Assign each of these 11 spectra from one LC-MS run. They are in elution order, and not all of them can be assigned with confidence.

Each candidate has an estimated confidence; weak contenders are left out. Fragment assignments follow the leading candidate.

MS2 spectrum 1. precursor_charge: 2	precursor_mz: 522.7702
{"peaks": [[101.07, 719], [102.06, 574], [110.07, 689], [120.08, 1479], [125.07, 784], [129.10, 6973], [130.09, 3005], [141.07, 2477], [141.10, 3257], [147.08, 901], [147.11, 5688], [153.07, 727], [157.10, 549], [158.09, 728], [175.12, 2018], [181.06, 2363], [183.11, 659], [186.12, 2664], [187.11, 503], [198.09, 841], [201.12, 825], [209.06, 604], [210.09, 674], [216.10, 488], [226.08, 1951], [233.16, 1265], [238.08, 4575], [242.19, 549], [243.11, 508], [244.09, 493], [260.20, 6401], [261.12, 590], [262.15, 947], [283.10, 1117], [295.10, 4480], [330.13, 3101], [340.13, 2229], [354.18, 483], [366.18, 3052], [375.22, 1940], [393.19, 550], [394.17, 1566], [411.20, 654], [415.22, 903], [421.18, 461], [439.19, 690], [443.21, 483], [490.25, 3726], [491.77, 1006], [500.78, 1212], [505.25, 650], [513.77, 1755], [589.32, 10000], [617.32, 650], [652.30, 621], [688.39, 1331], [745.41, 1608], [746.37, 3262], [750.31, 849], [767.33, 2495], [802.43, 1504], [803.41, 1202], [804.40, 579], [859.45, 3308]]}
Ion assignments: none made
Interpretation: no confident match

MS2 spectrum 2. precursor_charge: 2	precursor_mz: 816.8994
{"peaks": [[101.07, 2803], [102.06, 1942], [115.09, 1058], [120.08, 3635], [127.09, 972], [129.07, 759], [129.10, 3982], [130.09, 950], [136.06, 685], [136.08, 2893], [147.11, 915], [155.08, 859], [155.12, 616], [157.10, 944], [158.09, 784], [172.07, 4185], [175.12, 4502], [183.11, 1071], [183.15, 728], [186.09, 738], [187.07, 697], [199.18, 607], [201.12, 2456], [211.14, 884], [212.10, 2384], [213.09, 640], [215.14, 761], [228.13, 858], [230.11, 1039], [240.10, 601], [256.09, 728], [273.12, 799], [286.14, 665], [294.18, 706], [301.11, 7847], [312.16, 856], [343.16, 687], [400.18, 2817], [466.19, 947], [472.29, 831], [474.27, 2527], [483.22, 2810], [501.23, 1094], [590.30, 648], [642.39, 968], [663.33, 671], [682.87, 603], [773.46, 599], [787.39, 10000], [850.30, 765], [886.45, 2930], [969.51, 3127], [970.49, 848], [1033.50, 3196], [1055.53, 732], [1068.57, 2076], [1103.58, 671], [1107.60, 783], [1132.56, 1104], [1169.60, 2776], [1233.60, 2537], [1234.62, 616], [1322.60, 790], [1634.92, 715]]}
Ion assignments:
y1	175.12
y4	474.27
y7	787.39
y8	886.45
y9	1033.50
y10	1132.56
y11	1233.60
b2	172.07
b3	301.11
b4	400.18
b5	501.23
y1-NH3	158.09
y10-CH4SO	1068.57
b5-H2O	483.22
a3	273.12
VT-H2O internal	183.11
GE internal	187.07
VT internal	201.12
GEV internal	286.14
imm. E	102.06
Interpretation: (+57.02)-GGEVTVM(+15.99)VPTDVAER (prob. 0.75); or anything else (prob. 0.25)

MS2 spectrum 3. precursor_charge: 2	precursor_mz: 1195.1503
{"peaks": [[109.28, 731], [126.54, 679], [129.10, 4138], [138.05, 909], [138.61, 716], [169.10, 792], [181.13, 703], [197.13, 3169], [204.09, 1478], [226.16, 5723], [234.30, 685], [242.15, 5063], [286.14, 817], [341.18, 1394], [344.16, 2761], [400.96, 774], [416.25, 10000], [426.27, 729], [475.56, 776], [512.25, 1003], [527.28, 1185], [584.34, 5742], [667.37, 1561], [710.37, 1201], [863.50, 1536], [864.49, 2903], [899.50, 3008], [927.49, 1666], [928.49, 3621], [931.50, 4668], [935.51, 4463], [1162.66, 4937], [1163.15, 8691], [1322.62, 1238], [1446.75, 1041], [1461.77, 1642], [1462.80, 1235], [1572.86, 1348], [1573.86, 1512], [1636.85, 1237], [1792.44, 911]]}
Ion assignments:
y4	416.25
y6	584.34
y9	927.49
y16	1636.85
y18^2	931.50
b3	242.15
b6	527.28
b15	1461.77
y1-H2O	129.10
y7-CH4SO	667.37
y16-CH4SO	1572.86
y18-CH4SO^2	899.50
VAD internal	286.14
DPK internal	341.18
PVM(+15.99) internal	344.16
PVM(+15.99)PA internal	512.25
y9 13C	928.49
y16-CH4SO 13C	1573.86
Interpretation: AAVVADPKPVLEEAAPVM(+15.99)PAPATK at M+1 (prob. 0.85); or anything else (prob. 0.15)
Organism: Chlorella vulgaris; Residues the ladder does not order: A1-V3, V4-D6, P7-K8, P9-A15, P16-M18, P19-A20, P21-K24

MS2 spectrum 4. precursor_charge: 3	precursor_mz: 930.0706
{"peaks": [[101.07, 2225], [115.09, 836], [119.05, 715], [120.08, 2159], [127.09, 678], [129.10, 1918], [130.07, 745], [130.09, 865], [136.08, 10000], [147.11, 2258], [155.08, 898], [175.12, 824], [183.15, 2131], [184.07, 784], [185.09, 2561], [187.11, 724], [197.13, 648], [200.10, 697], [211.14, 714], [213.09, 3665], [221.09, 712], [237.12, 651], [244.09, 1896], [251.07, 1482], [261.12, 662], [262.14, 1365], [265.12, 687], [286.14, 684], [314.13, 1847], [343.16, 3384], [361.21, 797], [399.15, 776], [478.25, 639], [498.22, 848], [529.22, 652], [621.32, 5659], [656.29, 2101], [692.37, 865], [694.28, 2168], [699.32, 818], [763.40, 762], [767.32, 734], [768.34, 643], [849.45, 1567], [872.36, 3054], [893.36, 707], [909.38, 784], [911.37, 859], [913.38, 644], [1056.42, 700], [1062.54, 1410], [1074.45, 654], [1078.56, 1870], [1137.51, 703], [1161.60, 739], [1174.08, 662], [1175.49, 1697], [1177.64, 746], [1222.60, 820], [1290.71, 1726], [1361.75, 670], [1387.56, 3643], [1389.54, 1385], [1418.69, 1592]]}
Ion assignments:
y1	147.11
y6	656.29
y8	872.36
y9	1074.45
y10	1175.49
y12	1387.56
y12^2	694.28
b2	221.09
b11	1137.51
y1-H2O	129.10
y1-NH3	130.09
y7-H2O	767.32
y9-H2O	1056.42
b9-H2O	909.38
TPD internal	314.13
imm. Y	136.08
Interpretation: YGANVDGYSPIYTPDTW(+15.99)SESGDSYK (prob. 0.40); or anything else (prob. 0.60)

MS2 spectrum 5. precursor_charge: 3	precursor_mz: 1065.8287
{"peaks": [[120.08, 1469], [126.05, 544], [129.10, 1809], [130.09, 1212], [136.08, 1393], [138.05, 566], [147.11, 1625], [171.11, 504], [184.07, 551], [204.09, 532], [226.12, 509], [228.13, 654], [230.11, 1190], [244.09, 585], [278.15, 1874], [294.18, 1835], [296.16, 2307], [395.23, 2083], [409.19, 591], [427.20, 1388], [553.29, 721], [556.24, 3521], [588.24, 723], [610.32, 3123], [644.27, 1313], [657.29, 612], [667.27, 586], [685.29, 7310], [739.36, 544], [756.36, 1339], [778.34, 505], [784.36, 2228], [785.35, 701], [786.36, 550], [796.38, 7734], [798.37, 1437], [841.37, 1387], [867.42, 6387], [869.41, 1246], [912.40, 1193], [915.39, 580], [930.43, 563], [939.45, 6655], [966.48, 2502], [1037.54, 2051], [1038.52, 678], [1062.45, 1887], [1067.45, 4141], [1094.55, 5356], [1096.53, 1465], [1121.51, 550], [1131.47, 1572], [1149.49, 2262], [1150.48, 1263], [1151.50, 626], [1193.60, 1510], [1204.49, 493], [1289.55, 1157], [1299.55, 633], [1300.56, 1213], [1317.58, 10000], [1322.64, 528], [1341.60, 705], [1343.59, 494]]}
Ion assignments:
y1	147.11
y2	294.18
y3	395.23
y5	553.29
y6	610.32
y7	739.36
y8	796.38
y9	867.42
y10	966.48
y12	1094.55
y13	1193.60
y14	1322.64
y19^2	939.45
b6	644.27
b9	915.39
b10	1062.45
b11	1149.49
b13	1317.58
y1-H2O	129.10
y1-NH3	130.09
y19-H2O^2	930.43
b11-H2O	1131.47
b13-H2O	1299.55
AV internal	171.11
VGA internal	228.13
GEG internal	244.09
PPT-H2O internal	278.15
PPT internal	296.16
PPTM internal	427.20
PPTME internal	556.24
PTMEE internal	588.24
PPTMEE internal	685.29
imm. F	120.08
b13-H2O 13C	1300.56
Interpretation: IPDGTC(+57.02)PSSFSPAPPTMEEVGAVAGEGSATFK at M+1 (prob. 0.99)
Organism: Chlorella vulgaris; Residues the ladder does not order: I1-C6, P7-S9, P12-A13, P14-E18, G21-A22, S28-A29

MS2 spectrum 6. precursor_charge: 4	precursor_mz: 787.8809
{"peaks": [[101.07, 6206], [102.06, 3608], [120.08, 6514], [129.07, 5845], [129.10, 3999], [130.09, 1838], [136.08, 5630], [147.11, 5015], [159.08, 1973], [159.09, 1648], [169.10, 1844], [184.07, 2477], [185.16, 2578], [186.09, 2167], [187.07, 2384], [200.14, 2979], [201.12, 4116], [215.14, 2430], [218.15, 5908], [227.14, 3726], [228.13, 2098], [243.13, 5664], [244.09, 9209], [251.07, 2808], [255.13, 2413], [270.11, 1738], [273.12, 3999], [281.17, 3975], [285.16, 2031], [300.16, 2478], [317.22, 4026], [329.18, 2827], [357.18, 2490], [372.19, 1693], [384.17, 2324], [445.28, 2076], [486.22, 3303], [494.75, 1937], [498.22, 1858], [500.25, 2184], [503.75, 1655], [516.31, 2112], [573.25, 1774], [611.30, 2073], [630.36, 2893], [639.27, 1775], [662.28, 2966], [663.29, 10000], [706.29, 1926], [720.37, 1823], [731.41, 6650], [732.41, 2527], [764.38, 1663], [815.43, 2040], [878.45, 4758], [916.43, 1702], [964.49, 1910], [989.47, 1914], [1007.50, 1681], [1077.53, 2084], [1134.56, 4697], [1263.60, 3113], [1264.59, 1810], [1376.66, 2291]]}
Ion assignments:
y1	147.11
y2	218.15
y3	317.22
y4	445.28
y5	516.31
y6	630.36
y7	731.41
y8	878.45
y9^2	503.75
y10	1077.53
y11	1134.56
y12	1263.60
b2	129.07
b3	244.09
b4	357.18
b5	486.22
b6	573.25
b9	916.43
y1-H2O	129.10
y1-NH3	130.09
y2-H2O	200.14
y2-NH3	201.12
y9-NH3	989.47
y9-H2O^2	494.75
a2	101.07
a4	329.18
AD-CO internal	159.08
AN internal	186.09
AD internal	187.07
LE-CO internal	215.14
NL internal	228.13
LE internal	243.13
SNA internal	273.12
NAV internal	285.16
ADL internal	300.16
SNAV internal	372.19
imm. E	102.06
Interpretation: GADLESTELEGANLSNAVLEGAQM(+15.99)TNAQVAK at M+1 (prob. 0.35); or GADLESTELEGAN(+0.98)LSNAVLEGAQM(+15.99)TNAQVAK (prob. 0.30); or GADLESTELEGANLSN(+0.98)AVLEGAQM(+15.99)TNAQVAK (prob. 0.30)
Either deamidation, or the instrument picked a heavier isotope.
Organism: Chlorella vulgaris

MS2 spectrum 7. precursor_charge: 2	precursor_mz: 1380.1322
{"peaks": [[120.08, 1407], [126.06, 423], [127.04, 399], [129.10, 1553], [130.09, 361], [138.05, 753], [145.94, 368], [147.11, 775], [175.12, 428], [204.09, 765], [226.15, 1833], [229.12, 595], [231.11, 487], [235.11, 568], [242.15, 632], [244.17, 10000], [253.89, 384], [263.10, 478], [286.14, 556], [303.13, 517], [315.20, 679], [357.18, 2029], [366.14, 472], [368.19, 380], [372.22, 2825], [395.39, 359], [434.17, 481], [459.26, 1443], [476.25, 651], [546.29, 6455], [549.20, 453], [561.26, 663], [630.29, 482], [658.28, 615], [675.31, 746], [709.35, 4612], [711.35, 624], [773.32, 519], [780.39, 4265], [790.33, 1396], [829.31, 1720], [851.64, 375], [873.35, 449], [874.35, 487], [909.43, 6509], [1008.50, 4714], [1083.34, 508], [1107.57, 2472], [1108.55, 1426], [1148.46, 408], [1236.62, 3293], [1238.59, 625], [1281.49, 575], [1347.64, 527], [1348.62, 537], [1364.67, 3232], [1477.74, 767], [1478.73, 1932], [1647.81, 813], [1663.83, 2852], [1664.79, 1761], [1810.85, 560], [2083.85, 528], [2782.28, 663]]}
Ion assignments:
y1	147.11
y2	244.17
y3	315.20
y4	372.22
y5	459.26
y6	546.29
y7	709.35
y8	780.39
y9	909.43
y10	1008.50
y11	1107.57
y12	1236.62
y13	1364.67
y14	1477.74
y16	1663.83
y17	1810.85
b3	242.15
b4	357.18
b6	561.26
b7	675.31
b8	790.33
b13	1281.49
y1-H2O	129.10
y1-NH3	130.09
y2-H2O	226.15
y13-NH3	1347.64
b7-NH3	658.28
b8-NH3	773.32
b9-NH3	874.35
LD internal	229.12
AY internal	235.11
DF internal	263.10
GLD internal	286.14
SSGA internal	303.13
DFGN internal	434.17
imm. F	120.08
y14 13C	1478.73
Interpretation: AGLDFGNDTGM(+15.99)GELQEVVEAYSSGAPK at M+1 (prob. 0.99)
Organism: Chlorella vulgaris; Residues the ladder does not order: A1-L3, F5-G6, T9-G10, G12-E13

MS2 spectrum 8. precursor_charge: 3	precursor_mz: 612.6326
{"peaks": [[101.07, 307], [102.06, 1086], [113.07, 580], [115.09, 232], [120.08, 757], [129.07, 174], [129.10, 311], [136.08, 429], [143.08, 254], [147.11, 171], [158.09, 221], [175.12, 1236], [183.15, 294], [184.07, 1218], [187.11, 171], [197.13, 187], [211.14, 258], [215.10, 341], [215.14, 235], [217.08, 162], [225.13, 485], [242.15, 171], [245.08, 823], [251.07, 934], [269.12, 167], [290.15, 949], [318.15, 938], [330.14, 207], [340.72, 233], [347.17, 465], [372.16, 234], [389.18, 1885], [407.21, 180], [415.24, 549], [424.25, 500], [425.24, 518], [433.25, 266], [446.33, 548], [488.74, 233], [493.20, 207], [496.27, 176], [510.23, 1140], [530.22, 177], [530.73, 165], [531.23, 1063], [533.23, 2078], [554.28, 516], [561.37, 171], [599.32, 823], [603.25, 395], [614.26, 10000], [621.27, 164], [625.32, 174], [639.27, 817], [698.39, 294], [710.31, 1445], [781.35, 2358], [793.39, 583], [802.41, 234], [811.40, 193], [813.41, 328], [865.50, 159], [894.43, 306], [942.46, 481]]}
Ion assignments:
y1	175.12
y3	347.17
y4	510.23
y5	639.27
y6	710.31
y7	781.35
y8	894.43
b2	318.15
b3	389.18
b5	599.32
b6	698.39
b7	813.41
b8	942.46
y1-NH3	158.09
y3-NH3	330.14
y4-NH3	493.20
a2	290.15
PLVD internal	425.24
PLVDE internal	554.28
imm. E	102.06
imm. Y	136.08
Interpretation: (+57.02)-M(+15.99)IAPLVDEIAAEYGDR (prob. 0.75); or anything else (prob. 0.25)

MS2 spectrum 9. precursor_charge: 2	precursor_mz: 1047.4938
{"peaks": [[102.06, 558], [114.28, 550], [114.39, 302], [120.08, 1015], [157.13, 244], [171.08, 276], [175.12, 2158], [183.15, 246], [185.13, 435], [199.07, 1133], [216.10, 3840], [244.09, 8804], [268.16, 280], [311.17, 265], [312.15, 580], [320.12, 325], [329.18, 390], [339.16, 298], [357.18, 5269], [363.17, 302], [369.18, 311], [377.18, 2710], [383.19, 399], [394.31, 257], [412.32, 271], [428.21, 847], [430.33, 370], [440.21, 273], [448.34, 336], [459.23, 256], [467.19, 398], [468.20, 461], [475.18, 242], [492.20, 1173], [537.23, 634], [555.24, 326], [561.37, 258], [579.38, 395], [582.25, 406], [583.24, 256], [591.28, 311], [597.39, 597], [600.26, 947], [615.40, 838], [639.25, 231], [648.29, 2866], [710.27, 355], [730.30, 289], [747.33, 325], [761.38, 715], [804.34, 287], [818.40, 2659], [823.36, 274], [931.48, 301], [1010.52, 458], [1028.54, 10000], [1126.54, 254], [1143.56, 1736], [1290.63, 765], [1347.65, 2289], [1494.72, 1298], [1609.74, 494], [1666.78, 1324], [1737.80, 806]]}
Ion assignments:
y1	175.12
y3	377.18
y4	492.20
y5	591.28
y6	648.29
y7	761.38
y8	818.40
y9	931.48
y10	1028.54
y11	1143.56
y12	1290.63
y13	1347.65
y14	1494.72
y15	1609.74
y16	1666.78
y17	1737.80
b2	244.09
b3	357.18
b4	428.21
b6	600.26
b7	747.33
y4-NH3	475.18
y10-H2O	1010.52
y11-NH3	1126.54
b3-H2O	339.16
b6-H2O	582.25
a2	216.10
a3	329.18
LA-CO internal	157.13
LA internal	185.13
PLG internal	268.16
GDF internal	320.12
DPLG internal	383.19
DFGF internal	467.19
imm. E	102.06
imm. F	120.08
Interpretation: (+57.02)-GELAGDFGFDPLGLGVDSDR (prob. 0.60); or GE(+57.02)LAGDFGFDPLGLGVDSDR (prob. 0.10); or anything else (prob. 0.30)
The site of the modification is ambiguous.

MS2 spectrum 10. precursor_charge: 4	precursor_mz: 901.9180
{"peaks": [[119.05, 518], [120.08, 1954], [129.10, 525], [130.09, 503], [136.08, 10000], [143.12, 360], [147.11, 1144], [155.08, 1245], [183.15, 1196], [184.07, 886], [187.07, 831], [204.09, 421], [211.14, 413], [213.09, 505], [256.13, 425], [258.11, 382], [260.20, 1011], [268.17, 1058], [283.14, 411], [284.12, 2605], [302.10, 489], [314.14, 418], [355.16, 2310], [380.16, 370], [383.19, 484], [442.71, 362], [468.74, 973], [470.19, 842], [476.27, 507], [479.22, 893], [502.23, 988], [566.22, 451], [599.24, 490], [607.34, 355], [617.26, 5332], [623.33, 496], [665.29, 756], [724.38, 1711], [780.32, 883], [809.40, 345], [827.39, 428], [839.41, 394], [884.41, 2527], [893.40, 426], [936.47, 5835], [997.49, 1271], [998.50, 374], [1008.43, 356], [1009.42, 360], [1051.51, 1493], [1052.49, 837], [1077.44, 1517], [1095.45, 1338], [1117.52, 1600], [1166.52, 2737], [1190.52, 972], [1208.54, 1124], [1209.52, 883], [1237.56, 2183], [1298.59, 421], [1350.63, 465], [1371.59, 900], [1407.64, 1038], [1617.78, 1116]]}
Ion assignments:
y1	147.11
y2	260.20
y4	476.27
y5	623.33
y6	724.38
y7	839.41
y8	936.47
y8^2	468.74
y9	1051.51
y10	1166.52
y11	1237.56
y12	1350.63
y13	1407.64
y15	1617.78
y15^2	809.40
y21^2	1117.52
b6	479.22
b8	665.29
b9	780.32
b10	893.40
b11	1008.43
b12	1095.45
b13	1208.54
b14	1371.59
y1-H2O	129.10
y1-NH3	130.09
b12-H2O	1077.44
b13-H2O	1190.52
GP internal	155.08
PL-CO internal	183.15
GE internal	187.07
PL internal	211.14
DP internal	213.09
AGE internal	258.11
PLG internal	268.17
PGE internal	284.12
GED internal	302.10
PDT internal	314.14
PAGE internal	355.16
DPLG internal	383.19
PAGED internal	470.19
PGEAF internal	502.23
PGEAFD internal	617.26
imm. F	120.08
imm. Y	136.08
Interpretation: VN(-17.03)GGPAGEDLDSLYPGEAFDPLGLADDPDTFSELK (prob. 0.65); or anything else (prob. 0.35)

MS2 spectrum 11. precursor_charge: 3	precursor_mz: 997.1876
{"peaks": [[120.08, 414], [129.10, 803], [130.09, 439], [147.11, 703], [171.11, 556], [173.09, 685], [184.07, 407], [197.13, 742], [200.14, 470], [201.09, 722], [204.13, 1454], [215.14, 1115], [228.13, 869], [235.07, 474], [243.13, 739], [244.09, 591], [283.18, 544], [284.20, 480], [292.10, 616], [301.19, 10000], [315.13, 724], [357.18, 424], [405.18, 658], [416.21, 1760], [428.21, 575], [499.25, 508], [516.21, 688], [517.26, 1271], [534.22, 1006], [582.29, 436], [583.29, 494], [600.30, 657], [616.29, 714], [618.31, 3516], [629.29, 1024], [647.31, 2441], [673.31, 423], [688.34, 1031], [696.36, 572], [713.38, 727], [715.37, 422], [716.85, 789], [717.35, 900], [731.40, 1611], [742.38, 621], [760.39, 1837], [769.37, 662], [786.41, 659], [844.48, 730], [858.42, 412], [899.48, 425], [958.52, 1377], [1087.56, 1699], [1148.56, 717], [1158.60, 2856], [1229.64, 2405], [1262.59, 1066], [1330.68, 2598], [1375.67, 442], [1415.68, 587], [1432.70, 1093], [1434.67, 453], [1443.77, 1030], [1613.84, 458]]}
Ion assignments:
y1	147.11
y2	204.13
y3	301.19
y4	416.21
y5	517.26
y6	618.31
y7	731.40
y8	844.48
y9	958.52
y10	1087.56
y11	1158.60
y12	1229.64
y13	1330.68
y14	1443.77
b2	243.13
b5	534.22
b6	647.31
b7	760.39
b11	1148.56
b12	1262.59
b13	1375.67
b14	1432.70
y1-H2O	129.10
y1-NH3	130.09
y3-H2O	283.18
y5-H2O	499.25
y6-H2O	600.30
y7-H2O	713.38
b5-H2O	516.21
b6-H2O	629.29
b7-H2O	742.38
b14-NH3	1415.68
a2	215.14
GL internal	171.11
TA internal	173.09
NL-CO internal	200.14
AE internal	201.09
NL internal	228.13
SM(+15.99) internal	235.07
EN internal	244.09
GLL internal	284.20
SM(+15.99)G internal	292.10
AEN internal	315.13
ENL internal	357.18
SM(+15.99)GL internal	405.18
AENL internal	428.21
Interpretation: IESM(+15.99)GLLSTAENLGLLTAAENLLTTDPGK at M+1 (prob. 0.99)
Organism: Chlorella vulgaris; Residues the ladder does not order: I1-E2, S3-G5, S8-E11

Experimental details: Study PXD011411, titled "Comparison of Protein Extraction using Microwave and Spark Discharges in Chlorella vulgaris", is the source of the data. Organism of origin: Chlorella vulgaris. Sample conditions: material: whole cells; treatment: spark discharge; extract: pellet; time: directly processed. Proteins were cut into peptides with trypsin. Fragmentation: HCD; instrument: Q Exactive.